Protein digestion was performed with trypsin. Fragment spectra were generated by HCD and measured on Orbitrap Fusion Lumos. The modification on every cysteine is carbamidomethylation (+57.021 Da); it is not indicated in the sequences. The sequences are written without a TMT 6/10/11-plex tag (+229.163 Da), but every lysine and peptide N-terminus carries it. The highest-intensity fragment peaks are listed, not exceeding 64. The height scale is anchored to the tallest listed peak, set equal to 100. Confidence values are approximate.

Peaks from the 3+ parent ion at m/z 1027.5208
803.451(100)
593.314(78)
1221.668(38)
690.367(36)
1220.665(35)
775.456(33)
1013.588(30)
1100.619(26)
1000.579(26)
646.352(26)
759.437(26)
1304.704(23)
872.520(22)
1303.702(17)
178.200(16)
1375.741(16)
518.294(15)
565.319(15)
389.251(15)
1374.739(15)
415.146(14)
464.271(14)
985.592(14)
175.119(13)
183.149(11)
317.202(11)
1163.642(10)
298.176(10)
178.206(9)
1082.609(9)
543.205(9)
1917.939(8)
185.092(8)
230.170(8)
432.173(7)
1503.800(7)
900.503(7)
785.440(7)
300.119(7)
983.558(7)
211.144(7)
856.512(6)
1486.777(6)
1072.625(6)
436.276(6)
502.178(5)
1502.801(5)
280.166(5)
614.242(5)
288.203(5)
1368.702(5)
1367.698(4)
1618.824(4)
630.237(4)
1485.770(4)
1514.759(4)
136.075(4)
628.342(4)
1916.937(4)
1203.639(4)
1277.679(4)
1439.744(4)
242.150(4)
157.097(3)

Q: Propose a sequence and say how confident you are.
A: SFEPLPISPSDDQAM[Oxidation]GYQLLQETIR - 99%

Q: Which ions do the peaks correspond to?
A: b5 at 803.451, b3 at 593.314, y10 13C at 1221.668, b4 at 690.367, y10 at 1220.665, a5 at 775.456, b7 at 1013.588, b8 at 1100.619, y8 at 1000.579, y5 at 646.352, y6 at 759.437, y11-CH4SO 13C at 1304.704, y7 at 872.520, y11-CH4SO at 1303.702, y12-CH4SO 13C at 1375.741, y4 at 518.294, a3 at 565.319, y3 at 389.251, y12-CH4SO at 1374.739, int PSDD at 415.146, b2 at 464.271, a7 at 985.592, y1 at 175.119, int PL-CO at 183.149, b1 at 317.202, y9 at 1163.642, int PIS at 298.176, b8-H2O at 1082.609, int PSDDQ at 543.205, y17-CH4SO 13C at 1917.939, int SP at 185.092, whole tag at 230.170, y13-CH4SO 13C at 1503.800, b6 at 900.503, b5-H2O at 785.440, int PSD at 300.119, y8-NH3 at 983.558, int PL at 211.144, a8 at 1072.625, a2 at 436.276, y13-CH4SO at 1502.801, int PIS-H2O at 280.166, int PSDDQA at 614.242, y2 at 288.203, y11 13C at 1368.702, y11 at 1367.698, b12 at 1514.759, immonium Y at 136.075, y5-H2O at 628.342, y17-CH4SO at 1916.937, y10-NH3 at 1203.639, int QL at 242.150, int SP-CO at 157.097

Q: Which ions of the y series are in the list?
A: y1, y2, y3, y4, y5, y6, y7, y8, y9, y10 and y11.

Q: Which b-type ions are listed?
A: b1, b2, b3, b4, b5, b6, b7, b8 and b12.